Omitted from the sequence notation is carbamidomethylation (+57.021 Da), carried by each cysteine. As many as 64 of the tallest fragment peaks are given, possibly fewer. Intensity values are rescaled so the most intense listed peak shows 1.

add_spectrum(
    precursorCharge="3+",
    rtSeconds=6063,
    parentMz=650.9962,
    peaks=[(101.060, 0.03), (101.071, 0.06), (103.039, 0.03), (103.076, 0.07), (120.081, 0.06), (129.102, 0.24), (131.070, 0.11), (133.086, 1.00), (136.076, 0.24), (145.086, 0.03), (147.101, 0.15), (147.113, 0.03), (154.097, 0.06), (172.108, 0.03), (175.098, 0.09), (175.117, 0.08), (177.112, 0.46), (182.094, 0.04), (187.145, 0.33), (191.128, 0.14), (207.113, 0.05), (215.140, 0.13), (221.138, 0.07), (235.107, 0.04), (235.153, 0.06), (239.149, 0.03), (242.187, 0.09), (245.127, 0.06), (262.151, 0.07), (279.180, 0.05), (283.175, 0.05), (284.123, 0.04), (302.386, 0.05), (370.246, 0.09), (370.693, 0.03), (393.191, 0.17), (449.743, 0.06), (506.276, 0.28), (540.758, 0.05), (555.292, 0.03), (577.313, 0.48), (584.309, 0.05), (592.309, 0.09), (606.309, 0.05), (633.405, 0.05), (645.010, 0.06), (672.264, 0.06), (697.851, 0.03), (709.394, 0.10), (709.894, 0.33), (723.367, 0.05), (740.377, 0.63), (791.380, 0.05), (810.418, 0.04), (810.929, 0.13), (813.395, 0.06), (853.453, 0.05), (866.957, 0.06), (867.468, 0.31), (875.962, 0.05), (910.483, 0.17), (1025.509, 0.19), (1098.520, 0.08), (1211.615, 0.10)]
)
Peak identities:
101.071,imm Q
136.076,imm Y
175.117,y1
177.112,b3-NH3++
207.113,internal YA-CO
235.107,internal YA
242.187,b2
245.127,y2-NH3
262.151,y2
284.123,internal PAD
370.246,b3
370.693,y6++
393.191,y3
506.276,y4
540.758,b10-H2O++
577.313,y5
606.309,b11++
672.264,internal PADCLD
723.367,b13++
740.377,y6
791.380,y14++
813.395,b7
853.453,y7
910.483,y8
1025.509,y9
1098.520,b10
1211.615,b11
Candidate: LKQPADCLDGLYALMSR
P(correct): 99%
Modified residues: only the fixed ones
Calculated mass: 1949.9703 Da
Error: -1.8 ppm
Cleavages seen: 12 of 16
Species: Homo sapiens
Measured neutral mass: 1949.967 Da

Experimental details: The sample was prepared from Homo sapiens. Sample conditions: material: cultured breast cancer cells. Proteolysis: trypsin. Fragmentation was done with HCD.